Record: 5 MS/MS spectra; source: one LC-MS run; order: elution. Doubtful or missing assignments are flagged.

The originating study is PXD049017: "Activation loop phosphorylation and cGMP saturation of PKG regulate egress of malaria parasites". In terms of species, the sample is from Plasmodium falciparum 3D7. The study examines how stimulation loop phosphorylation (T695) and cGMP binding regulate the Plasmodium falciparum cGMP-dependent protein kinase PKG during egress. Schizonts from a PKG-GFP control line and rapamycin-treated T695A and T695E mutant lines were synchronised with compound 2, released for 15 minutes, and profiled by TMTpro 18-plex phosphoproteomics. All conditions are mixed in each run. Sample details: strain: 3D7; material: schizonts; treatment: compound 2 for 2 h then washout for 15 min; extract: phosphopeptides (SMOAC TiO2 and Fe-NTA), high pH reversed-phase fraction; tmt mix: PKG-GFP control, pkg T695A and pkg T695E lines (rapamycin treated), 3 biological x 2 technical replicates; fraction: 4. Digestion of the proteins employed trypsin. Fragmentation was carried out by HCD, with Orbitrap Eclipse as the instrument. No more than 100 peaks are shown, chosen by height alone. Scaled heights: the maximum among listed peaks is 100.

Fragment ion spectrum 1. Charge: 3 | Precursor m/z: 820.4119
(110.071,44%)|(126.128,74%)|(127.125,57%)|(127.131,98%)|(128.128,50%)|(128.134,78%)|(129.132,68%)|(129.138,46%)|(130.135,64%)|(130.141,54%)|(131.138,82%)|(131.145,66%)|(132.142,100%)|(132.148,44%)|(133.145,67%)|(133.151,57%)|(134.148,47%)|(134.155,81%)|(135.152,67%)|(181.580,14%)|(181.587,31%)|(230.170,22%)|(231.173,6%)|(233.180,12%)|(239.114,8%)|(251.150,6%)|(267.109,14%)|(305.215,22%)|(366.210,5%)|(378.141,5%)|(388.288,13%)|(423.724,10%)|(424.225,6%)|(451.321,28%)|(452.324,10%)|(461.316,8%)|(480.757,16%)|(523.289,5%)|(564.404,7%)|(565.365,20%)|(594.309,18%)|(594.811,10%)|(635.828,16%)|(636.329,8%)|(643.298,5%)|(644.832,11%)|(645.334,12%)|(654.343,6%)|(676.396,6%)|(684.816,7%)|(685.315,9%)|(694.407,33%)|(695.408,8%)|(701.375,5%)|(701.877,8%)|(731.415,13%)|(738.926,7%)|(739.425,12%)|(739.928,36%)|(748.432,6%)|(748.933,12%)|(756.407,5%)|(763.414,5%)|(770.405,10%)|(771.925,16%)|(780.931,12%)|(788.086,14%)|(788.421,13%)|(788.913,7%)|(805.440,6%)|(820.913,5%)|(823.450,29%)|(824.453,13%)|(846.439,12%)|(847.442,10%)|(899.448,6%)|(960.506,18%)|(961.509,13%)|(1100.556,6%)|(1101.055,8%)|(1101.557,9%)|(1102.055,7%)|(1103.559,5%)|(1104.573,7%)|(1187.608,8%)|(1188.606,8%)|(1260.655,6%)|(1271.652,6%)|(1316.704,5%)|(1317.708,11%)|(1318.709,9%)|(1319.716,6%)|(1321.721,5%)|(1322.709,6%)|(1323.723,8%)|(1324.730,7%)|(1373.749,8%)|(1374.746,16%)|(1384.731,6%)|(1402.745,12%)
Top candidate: (tmtpro)-RSNS(ph)DNLNTLHEENK(tmtpro) (60%); or (tmtpro)-RS(ph)NSDNLNTLHEENK(tmtpro) (40%)
These differ only in where the modification sits.
What each peak is for the leading candidate: 132.142 reporter ion | 127.131 reporter ion | 131.138 reporter ion | 134.155 reporter ion | 128.134 reporter ion | 126.128 reporter ion | 129.132 reporter ion | 135.152 reporter ion | 133.145 reporter ion | 131.145 reporter ion | 130.135 reporter ion | 133.151 reporter ion | 127.125 reporter ion | 130.141 reporter ion | 128.128 reporter ion | 134.148 reporter ion | 129.138 reporter ion | 110.071 imm. H | 132.148 reporter ion | 694.407 y(3) | 823.450 y(4) | 451.321 y(1) | 305.215 intact tag | 565.365 y(2) | 594.309 b(8)-H3PO4 2+ | 960.506 y(5) | 480.757 y(5) 2+ | 731.415 b(4)-H3PO4 | 824.453 y(4) M+1 | 961.509 y(5) M+1 | 846.439 b(5)-H3PO4 | 423.724 b(5)-H3PO4 2+ | 847.442 b(5)-H3PO4 M+1 | 452.324 y(1) M+1 | 594.811 b(8)-H3PO4 2+ M+1 | 685.315 b(9)-NH3 2+ | 461.316 b(1) | 695.408 y(3) M+1 | 1188.606 b(8)-H3PO4 M+1 | 1187.608 b(8)-H3PO4 | 701.877 y(9) 2+ M+1 | 684.816 b(9)-H2O 2+ | 1384.731 y(9)-NH3 | 1271.652 y(8)-NH3 | 805.440 y(4)-H2O | 424.225 b(5)-H3PO4 2+ M+1 | 676.396 y(3)-H2O | 701.375 y(9) 2+ | 366.210 b(4)-H3PO4 2+ | 643.298 b(8) 2+

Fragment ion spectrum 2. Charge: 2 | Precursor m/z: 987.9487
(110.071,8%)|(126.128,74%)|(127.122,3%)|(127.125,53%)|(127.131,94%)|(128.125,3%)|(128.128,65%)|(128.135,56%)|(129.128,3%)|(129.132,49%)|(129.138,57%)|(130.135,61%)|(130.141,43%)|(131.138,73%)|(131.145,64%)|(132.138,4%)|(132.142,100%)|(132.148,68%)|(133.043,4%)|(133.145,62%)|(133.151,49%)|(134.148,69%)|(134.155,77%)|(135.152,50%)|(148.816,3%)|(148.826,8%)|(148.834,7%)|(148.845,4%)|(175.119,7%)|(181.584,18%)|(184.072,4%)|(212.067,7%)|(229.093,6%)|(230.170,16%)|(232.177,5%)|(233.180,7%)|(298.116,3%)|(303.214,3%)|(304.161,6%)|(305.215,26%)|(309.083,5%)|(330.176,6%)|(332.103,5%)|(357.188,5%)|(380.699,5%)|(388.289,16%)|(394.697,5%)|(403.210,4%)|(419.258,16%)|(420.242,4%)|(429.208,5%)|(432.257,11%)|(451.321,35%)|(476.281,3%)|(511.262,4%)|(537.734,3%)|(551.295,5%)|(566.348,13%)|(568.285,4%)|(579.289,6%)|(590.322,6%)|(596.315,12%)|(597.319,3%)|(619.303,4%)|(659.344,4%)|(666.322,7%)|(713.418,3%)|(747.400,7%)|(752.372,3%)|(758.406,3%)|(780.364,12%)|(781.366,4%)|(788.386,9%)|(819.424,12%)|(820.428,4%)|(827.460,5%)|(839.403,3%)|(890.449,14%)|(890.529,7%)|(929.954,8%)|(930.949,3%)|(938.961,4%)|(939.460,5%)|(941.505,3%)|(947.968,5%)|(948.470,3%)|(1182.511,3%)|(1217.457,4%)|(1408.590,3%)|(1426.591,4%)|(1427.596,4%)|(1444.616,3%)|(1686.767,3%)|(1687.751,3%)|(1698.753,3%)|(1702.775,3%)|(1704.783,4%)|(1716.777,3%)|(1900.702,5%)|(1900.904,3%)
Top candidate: (tmtpro)-NC(cam)SNSS(ph)NNFDK(tmtpro) (60%); or (tmtpro)-NC(cam)SNS(ph)SNNFDK(tmtpro) (40%)
These differ only in where the modification sits.
What each peak is for the leading candidate: 132.142 reporter ion | 127.131 reporter ion | 134.155 reporter ion | 126.128 reporter ion | 131.138 reporter ion | 134.148 reporter ion | 132.148 reporter ion | 128.128 reporter ion | 131.145 reporter ion | 133.145 reporter ion | 130.135 reporter ion | 129.138 reporter ion | 128.135 reporter ion | 127.125 reporter ion | 135.152 reporter ion | 133.151 reporter ion | 129.132 reporter ion | 130.141 reporter ion | 451.321 y(1) | 305.215 intact tag | 419.258 b(1) | 566.348 y(2) | 780.364 b(4) | 666.322 b(3) | 579.289 b(2) | 827.460 y(4) | 551.295 a(2) | 939.460 precursor-H3PO4 2+ M+1 | 133.043 imm. C(cam) | 1426.591 b(10)-H3PO4 | 938.961 precursor-H3PO4 2+ | 781.366 b(4) M+1 | 1427.596 b(10)-H3PO4 M+1 | 132.138 reporter ion | 128.125 reporter ion | 129.128 reporter ion | 713.418 y(3) | 941.505 y(5) | 127.122 reporter ion | 752.372 a(4)

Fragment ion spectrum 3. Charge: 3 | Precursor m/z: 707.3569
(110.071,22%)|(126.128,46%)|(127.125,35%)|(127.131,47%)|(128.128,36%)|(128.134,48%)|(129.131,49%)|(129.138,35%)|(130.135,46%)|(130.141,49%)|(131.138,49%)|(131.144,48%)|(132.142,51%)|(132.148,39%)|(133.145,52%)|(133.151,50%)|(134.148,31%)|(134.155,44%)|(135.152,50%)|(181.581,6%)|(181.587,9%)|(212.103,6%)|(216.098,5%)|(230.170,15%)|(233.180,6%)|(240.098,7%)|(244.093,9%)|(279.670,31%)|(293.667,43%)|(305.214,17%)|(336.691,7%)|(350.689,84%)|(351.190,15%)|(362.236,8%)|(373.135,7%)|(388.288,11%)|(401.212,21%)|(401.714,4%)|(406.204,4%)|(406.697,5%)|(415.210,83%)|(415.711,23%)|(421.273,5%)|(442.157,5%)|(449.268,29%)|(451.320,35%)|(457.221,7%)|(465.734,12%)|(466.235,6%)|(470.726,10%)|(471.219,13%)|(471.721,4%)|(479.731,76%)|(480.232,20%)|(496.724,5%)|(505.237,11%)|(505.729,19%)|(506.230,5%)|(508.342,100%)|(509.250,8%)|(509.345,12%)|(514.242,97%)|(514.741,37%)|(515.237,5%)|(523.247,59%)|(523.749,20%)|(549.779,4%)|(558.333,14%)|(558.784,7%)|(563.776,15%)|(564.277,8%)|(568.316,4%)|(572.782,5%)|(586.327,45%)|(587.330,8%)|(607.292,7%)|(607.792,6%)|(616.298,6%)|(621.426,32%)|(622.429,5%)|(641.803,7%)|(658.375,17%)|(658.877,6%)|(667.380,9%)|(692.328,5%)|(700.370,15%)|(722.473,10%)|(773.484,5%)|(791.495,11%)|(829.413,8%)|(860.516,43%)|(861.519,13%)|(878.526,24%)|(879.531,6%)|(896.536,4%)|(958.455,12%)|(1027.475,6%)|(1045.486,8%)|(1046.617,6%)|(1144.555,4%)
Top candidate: (tmtpro)-GSHNEESVSS(ph)TLGK(tmtpro) (70%); or (tmtpro)-GSHNEESVS(ph)STLGK(tmtpro) (30%)
These differ only in where the modification sits.
What each peak is for the leading candidate: 508.342 y(2) | 514.242 b(7)-H2O 2+ | 350.689 b(4) 2+ | 415.210 b(5) 2+ | 479.731 b(6) 2+ | 523.247 b(7) 2+ | 133.145 reporter ion | 132.142 reporter ion | 133.151 reporter ion | 135.152 reporter ion | 129.131 reporter ion | 130.141 reporter ion | 131.138 reporter ion | 128.134 reporter ion | 131.144 reporter ion | 127.131 reporter ion | 130.135 reporter ion | 126.128 reporter ion | 586.327 b(3) | 134.155 reporter ion | 293.667 b(3) 2+ | 132.148 reporter ion | 514.741 b(7)-H2O 2+ M+1 | 128.128 reporter ion | 127.125 reporter ion | 129.138 reporter ion | 451.320 y(1) | 621.426 y(3) | 134.148 reporter ion | 449.268 b(2) | 878.526 y(6)-H3PO4 | 415.711 b(5) 2+ M+1 | 110.071 imm. H | 480.232 b(6) 2+ M+1 | 523.749 b(7) 2+ M+1 | 305.214 intact tag | 563.776 b(8)-H2O 2+ | 351.190 b(4) 2+ M+1 | 700.370 b(4) | 558.333 a(3) | 471.219 b(6)-NH3 2+ | 958.455 b(6) | 509.345 y(2) M+1 | 791.495 y(5)-H3PO4 | 722.473 y(4) | 470.726 b(6)-H2O 2+ | 244.093 internal NE | 587.330 b(3) M+1 | 829.413 b(5) | 362.236 b(1) | 564.277 b(8)-H2O 2+ M+1 | 1045.486 b(7) | 373.135 internal NEE | 607.292 b(9)-H2O 2+ | 1027.475 b(7)-H2O | 616.298 b(9) 2+ | 607.792 b(9)-H2O 2+ M+1 | 879.531 y(6)-H3PO4 M+1 | 421.273 a(2) | 406.697 b(5)-NH3 2+ | 572.782 b(8) 2+ | 622.429 y(3) M+1 | 216.098 internal NE-CO | 406.204 b(5)-H2O 2+ | 568.316 b(3)-H2O | 1144.555 b(8) | 471.721 b(6)-NH3 2+ M+1

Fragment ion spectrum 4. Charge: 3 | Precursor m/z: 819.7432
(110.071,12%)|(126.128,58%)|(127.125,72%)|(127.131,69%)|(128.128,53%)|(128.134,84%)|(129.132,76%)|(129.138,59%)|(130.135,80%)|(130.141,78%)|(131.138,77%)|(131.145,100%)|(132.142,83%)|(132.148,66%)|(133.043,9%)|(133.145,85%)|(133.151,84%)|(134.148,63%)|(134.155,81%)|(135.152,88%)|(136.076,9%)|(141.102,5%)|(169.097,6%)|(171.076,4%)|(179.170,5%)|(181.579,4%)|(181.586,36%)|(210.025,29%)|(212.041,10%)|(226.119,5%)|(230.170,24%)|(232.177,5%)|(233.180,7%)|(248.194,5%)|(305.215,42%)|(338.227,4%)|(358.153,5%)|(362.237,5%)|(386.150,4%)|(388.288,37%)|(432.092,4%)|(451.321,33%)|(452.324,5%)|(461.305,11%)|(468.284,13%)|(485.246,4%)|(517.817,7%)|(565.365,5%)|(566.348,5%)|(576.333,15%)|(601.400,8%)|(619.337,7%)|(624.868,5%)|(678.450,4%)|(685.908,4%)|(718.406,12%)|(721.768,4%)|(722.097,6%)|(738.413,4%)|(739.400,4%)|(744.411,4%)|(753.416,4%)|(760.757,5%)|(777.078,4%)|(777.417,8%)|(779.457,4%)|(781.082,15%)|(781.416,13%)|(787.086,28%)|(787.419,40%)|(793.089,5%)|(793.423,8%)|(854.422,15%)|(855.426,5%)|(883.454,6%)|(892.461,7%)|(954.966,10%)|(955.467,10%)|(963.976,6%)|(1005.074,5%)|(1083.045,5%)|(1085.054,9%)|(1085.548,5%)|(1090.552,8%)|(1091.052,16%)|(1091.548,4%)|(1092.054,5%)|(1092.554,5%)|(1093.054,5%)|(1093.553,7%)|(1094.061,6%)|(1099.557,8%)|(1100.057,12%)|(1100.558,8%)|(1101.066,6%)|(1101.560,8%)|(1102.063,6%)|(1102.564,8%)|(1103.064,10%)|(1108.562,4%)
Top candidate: (tmtpro)-GVDYDTS(ph)SVVDRVNDK(tmtpro) (50%); or (tmtpro)-GVDYDTSS(ph)VVDRVNDK(tmtpro) (35%); or (tmtpro)-GVDYDT(ph)SSVVDRVNDK(tmtpro) (10%)
These differ only in where the modification sits.
What each peak is for the leading candidate: 131.145 reporter ion | 135.152 reporter ion | 133.145 reporter ion | 128.134 reporter ion | 133.151 reporter ion | 132.142 reporter ion | 134.155 reporter ion | 130.135 reporter ion | 130.141 reporter ion | 131.138 reporter ion | 129.132 reporter ion | 127.125 reporter ion | 127.131 reporter ion | 132.148 reporter ion | 134.148 reporter ion | 129.138 reporter ion | 126.128 reporter ion | 128.128 reporter ion | 305.215 intact tag | 787.419 precursor-H3PO4 3+ M+1 | 451.321 y(1) | 787.086 precursor-H3PO4 3+ | 576.333 b(3) | 854.422 b(5) | 468.284 y(5) 2+ | 461.305 b(2) | 954.966 b(15)-H3PO4 2+ | 955.467 b(15)-H3PO4 2+ M+1 | 136.076 imm. Y | 892.461 y(13)-H3PO4 2+ | 624.868 y(8) 2+ | 855.426 b(5) M+1 | 362.237 b(1) | 566.348 y(2) | 452.324 y(1) M+1 | 739.400 b(4) | 485.246 internal DRVN | 753.416 y(11)-H3PO4 2+ | 779.457 y(4)

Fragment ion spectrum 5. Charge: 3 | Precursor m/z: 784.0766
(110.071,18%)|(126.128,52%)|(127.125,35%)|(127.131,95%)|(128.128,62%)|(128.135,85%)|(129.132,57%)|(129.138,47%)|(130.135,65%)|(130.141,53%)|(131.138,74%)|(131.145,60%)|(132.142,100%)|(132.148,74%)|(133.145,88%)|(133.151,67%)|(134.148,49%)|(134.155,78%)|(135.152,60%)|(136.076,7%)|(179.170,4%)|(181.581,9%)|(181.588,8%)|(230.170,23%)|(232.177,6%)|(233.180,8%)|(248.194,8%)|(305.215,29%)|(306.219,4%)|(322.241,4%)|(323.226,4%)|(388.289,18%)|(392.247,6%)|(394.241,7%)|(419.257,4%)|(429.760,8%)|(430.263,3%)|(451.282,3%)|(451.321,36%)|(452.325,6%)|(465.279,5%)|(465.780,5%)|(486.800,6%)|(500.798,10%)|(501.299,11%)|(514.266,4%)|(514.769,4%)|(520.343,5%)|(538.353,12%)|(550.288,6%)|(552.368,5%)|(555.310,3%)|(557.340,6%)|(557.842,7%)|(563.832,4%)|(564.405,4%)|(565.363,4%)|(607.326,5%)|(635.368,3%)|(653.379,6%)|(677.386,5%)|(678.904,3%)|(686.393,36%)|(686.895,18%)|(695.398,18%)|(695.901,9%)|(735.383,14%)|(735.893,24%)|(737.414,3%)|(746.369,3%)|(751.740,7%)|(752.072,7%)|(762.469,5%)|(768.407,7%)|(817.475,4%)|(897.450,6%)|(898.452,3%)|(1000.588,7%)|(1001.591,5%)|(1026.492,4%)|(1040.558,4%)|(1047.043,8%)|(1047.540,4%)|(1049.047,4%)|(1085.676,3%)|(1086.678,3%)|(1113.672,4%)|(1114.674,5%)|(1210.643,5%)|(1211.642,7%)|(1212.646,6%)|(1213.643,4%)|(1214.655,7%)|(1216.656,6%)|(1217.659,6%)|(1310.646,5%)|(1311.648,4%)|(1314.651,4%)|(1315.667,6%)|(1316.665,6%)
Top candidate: (tmtpro)-VRSAS(ph)AAAILEEDDSK(tmtpro) (90%); or (tmtpro)-VRS(ph)ASAAAILEEDDSK(tmtpro) (5%)
These differ only in where the modification sits.
Matched intensity: 78%
Bonds covered: 8 of 15
What each peak is for the leading candidate: 132.142 reporter ion | 127.131 reporter ion | 133.145 reporter ion | 128.135 reporter ion | 134.155 reporter ion | 132.148 reporter ion | 131.138 reporter ion | 133.151 reporter ion | 130.135 reporter ion | 128.128 reporter ion | 131.145 reporter ion | 135.152 reporter ion | 129.132 reporter ion | 130.141 reporter ion | 126.128 reporter ion | 134.148 reporter ion | 129.138 reporter ion | 451.321 y(1) | 127.125 reporter ion | 305.215 intact tag | 538.353 y(2) | 501.299 b(8)-H3PO4 2+ M+1 | 500.798 b(8)-H3PO4 2+ | 429.760 b(6)-H3PO4 2+ | 1211.642 b(9) | 557.842 b(9)-H3PO4 2+ M+1 | 768.407 y(4) | 1000.588 b(8)-H3PO4 | 394.241 b(5)-H3PO4 2+ | 653.379 y(3) | 1212.646 b(9) M+1 | 557.340 b(9)-H3PO4 2+ | 452.325 y(1) M+1 | 897.450 y(5) | 465.279 b(7)-H3PO4 2+ | 520.343 y(2)-H2O | 465.780 b(7)-H3PO4 2+ M+1 | 1001.591 b(8)-H3PO4 M+1 | 1114.674 b(9)-H3PO4 M+1 | 514.769 b(7) 2+ M+1 | 1026.492 y(6) | 514.266 b(7) 2+ | 1113.672 b(9)-H3PO4 | 1213.643 b(9) M+2 | 306.219 intact tag M+1 | 635.368 y(3)-H2O | 898.452 y(5) M+1 | 430.263 b(6)-H3PO4 2+ M+1